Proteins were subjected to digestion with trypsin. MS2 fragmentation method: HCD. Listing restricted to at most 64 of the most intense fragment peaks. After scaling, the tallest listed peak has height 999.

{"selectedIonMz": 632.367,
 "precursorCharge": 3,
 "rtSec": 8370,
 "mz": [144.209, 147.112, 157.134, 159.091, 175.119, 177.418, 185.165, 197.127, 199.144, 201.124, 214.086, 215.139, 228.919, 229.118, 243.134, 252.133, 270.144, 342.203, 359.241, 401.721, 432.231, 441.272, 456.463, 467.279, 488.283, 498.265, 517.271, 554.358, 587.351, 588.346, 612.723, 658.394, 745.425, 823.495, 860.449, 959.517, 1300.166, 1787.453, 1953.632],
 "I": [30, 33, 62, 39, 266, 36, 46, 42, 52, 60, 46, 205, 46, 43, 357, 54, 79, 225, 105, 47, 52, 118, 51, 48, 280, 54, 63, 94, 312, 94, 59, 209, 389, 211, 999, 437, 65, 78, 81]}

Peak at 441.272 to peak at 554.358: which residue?
The spacing comes out at 113.086. That corresponds to leucine or isoleucine (L/I), residue mass 113.084.

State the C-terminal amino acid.
That is arginine (R).

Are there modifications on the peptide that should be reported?
Modifications to report: none.

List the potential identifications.
IEVVLPTALVDSAVEAIR
Confidence: firm, 99%

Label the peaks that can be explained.
175.119: y1, 199.144: VV internal, 201.124: EV-CO internal, 215.139: a2, 229.118: EV internal, 243.134: b2, 252.133: PTA-H2O internal, 270.144: PTA internal, 342.203: b3, 359.241: y3, 441.272: b4, 488.283: y4, 554.358: b5, 587.351: y5, 658.394: y6, 745.425: y7, 823.495: b8, 860.449: y8, 959.517: y9

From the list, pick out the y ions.
y1, y3, y4, y5, y6, y7, y8 and y9.

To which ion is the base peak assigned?
The ion at m/z 860.449 is y8, corresponding to the last 8 residues (DSAVEAIR), charge 1+.

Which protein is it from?
Regulatory protein P-II for glutamine synthetase (glnB, Q6MR32, Bdellovibrio bacteriovorus), residues 61 to 78.